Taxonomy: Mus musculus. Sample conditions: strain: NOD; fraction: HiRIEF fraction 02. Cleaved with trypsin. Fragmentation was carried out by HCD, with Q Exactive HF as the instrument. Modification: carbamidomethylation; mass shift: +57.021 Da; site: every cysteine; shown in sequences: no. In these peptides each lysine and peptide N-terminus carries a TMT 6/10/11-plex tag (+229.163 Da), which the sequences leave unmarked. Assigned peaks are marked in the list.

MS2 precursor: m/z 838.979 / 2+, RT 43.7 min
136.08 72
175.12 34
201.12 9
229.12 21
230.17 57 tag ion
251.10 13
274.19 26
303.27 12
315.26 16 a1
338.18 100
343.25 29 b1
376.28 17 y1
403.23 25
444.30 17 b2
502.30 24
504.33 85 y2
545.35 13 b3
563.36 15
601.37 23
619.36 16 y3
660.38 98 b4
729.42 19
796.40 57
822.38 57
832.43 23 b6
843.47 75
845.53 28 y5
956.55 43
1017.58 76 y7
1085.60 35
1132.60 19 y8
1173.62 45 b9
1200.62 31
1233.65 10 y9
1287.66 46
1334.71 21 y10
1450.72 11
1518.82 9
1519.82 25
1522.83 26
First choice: LTTN(deam)GDLLDQK [almost certain]
Mods: deamidation on N4; Explained intensity: 41%; Bond coverage: 8 of 10; Source protein: Growth hormone receptor (Ghr, P16882); Position in protein: 137-147; Taxon: Mus musculus; Precursor neutral mass: 1675.943 Da